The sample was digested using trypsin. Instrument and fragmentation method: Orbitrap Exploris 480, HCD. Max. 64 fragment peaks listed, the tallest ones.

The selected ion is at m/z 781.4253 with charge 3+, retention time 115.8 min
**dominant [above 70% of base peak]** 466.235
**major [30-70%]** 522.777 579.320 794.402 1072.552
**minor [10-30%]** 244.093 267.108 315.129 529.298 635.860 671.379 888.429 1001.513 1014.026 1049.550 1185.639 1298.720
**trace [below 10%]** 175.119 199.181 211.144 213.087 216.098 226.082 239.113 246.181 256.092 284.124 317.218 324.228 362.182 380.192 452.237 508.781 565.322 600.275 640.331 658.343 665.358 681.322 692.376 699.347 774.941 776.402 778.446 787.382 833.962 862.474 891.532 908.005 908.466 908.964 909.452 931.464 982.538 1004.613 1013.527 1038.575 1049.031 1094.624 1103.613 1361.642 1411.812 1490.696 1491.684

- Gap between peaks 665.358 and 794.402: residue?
  Gap: 129.044 | Match: glutamate (E) | Residue mass: 129.043

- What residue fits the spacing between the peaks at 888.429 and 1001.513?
  Subtraction gives 113.084, which matches the residue mass of leucine or isoleucine (L/I) (113.084).

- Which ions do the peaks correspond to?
  246.181,y2
317.218,y3
529.298,y5
658.343,y6
787.382,y7
888.429,y8
1001.513,y9
1072.552,y10
1185.639,y11
1298.720,y12
1411.812,y13
774.941,y14²⁺
1038.575,y19²⁺
267.108,b2
380.192,b3
665.358,b6
794.402,b7
931.464,b8
466.235,b8²⁺
522.777,b9²⁺
579.320,b10²⁺
635.860,b11²⁺
671.379,b12²⁺
778.446,b14²⁺
1013.527,b18²⁺
640.331,y6-H2O
362.182,b3-H2O
833.962,b15-H2O²⁺
239.113,a2
213.087,int PD
284.124,int PDA
1014.026,b18²⁺+i

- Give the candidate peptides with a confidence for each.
  HELATLEHLLLALTEEPDAVK
Confidence: 99%

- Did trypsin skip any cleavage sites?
  None.

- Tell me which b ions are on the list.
  b2, b3, b6, b7, b8, b9, b10, b11, b12, b14 and b18.

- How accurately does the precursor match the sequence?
  With a calculated m/z of 781.4249, the error comes to +0.5 ppm.

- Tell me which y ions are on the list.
  y2, y3, y5, y6, y7, y8, y9, y10, y11, y12, y13, y14 and y19.